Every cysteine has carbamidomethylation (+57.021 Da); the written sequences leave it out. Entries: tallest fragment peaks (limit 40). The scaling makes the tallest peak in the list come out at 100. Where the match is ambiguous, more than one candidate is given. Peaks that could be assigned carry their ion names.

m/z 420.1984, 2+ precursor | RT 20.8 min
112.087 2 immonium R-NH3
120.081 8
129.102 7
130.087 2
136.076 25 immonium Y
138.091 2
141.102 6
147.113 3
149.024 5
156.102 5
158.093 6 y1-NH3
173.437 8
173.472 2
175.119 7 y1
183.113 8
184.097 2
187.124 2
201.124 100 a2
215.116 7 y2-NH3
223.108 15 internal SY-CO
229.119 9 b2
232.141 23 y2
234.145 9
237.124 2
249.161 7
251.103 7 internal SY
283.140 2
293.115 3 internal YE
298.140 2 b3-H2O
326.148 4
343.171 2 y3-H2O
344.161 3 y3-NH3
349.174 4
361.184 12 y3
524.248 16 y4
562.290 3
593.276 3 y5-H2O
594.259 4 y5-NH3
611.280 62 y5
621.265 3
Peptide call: DLSYEGR (confidence 0.99)
PTMs: none | Error: +0.2 ppm | Explained intensity: 77% | Cleavages seen: 5 of 6 | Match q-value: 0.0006 | Protein match: Autotransporter beta-domain protein (HMPREF0397_2106, D5RFX1) | Position in protein: 316-322 | Taxon: Fusobacterium nucleatum | Neutral mass: 838.382 Da

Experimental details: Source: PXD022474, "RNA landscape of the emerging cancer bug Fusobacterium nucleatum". Material from Fusobacterium nucleatum subsp. nucleatum ATCC 23726 was analysed. Experimental condition: strain: ATCC 23726. Proteins were digested with trypsin. MS/MS on Orbitrap Fusion, fragmentation by HCD.